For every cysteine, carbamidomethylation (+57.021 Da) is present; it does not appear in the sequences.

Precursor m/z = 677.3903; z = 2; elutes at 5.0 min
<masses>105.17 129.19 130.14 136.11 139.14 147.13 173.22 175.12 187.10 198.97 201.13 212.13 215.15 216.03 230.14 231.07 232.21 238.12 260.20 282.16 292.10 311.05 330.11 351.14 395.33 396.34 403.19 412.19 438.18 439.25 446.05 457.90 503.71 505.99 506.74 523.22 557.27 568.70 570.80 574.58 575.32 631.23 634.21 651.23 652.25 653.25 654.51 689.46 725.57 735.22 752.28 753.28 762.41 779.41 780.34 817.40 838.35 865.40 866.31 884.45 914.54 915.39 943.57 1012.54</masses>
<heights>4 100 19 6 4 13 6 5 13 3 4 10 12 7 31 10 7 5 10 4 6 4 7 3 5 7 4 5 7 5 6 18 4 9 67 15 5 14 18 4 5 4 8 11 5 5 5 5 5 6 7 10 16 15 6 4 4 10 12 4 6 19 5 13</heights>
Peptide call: ITKPPQDQSVIK, 0.99
Formula: C60H104N16O19
Monoisotopic mass: 1352.7664 Da
Matched intensity: 43%
Bonds covered: 7 of 11
Stretches of unproven order: I1-T2, D7-V10
Marked peaks: 129.19 y1-H2O+, 147.13 y1+, 187.10 a2+, 215.15 b2+, 260.20 y2+, 412.19 a4+, 457.90 y8++, 506.74 y9++, 557.27 y5-NH3+, 570.80 y10++, 689.46 y6+, 762.41 b7-H2O+, 817.40 y7+, 914.54 y8+

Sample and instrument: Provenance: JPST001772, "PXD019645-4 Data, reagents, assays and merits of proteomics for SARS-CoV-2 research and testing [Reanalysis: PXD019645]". Digestion: trypsin. The instrument used was Orbitrap Fusion Lumos. Fragment tolerance: 0.5 m/z.